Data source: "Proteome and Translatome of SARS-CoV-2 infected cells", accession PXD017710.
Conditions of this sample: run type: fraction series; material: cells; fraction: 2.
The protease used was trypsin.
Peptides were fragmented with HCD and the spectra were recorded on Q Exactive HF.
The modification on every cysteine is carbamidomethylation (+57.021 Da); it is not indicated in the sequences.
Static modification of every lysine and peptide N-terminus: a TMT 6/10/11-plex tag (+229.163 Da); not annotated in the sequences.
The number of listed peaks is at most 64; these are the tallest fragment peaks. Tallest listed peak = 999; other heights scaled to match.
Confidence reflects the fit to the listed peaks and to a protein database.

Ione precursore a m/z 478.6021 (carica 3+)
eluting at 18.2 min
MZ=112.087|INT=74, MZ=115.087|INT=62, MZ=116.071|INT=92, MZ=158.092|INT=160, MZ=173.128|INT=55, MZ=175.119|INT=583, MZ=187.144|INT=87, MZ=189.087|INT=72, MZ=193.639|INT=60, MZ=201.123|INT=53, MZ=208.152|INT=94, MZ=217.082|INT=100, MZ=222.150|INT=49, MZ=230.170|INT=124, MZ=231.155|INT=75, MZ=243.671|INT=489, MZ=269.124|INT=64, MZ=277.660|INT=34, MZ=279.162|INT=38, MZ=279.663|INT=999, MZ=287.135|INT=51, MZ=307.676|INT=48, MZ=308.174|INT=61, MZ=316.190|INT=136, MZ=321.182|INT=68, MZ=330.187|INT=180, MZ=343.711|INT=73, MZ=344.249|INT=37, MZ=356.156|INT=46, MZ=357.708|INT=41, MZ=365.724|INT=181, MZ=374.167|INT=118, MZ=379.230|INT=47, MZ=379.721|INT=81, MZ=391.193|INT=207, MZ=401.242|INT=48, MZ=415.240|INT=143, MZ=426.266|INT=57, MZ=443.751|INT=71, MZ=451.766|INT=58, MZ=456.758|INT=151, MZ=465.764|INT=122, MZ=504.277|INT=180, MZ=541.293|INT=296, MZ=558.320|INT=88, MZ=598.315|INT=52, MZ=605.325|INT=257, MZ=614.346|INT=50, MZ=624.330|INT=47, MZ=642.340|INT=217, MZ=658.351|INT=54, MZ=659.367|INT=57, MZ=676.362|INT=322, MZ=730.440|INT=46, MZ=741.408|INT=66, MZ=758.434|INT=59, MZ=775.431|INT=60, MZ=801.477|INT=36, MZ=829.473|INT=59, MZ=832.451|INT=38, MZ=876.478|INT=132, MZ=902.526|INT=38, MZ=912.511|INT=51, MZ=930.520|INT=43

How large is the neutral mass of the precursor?
It is 1432.784 Da, since (m/z − 1.00728) × 3 gives that value.

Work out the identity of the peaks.
imm R-NH3 112.087, y1-NH3 158.092, int(TV-CO) 173.128, y1 175.119, int(DT-CO) 189.087, b1++ 193.639, int(TV) 201.123, int(DT) 217.082, b2++ 222.150, intact tag 230.170, b3++ 279.663, y2-NH3 287.135, b4-H2O++ 321.182, b4++ 330.187, y3-NH3 374.167, b5++ 379.721, y3 391.193, b6++ 415.240, b2-NH3 426.266, b7-H2O++ 456.758, b7++ 465.764, y4 504.277, b3-NH3 541.293, b3 558.320, y5 605.325, b4-NH3 642.340, y6-H2O 658.351, b4 659.367, y6 676.362, a5 730.440, b5-NH3 741.408, b5 758.434, y7 775.431, a6 801.477, b6 829.473, y8 876.478, a7 902.526, b7-H2O 912.511, b7 930.520

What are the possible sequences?
RGDTVATLSER, secure

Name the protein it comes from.
Trifunctional purine biosynthetic protein adenosine-3 (GART, P22102), residues 965 to 975.

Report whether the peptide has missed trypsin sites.
The missed-cleavage count is 1, with no cut after R1.

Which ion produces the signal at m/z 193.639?
The peak at m/z 193.639 comes from b1++, that is, the first residue (R), charge 2+.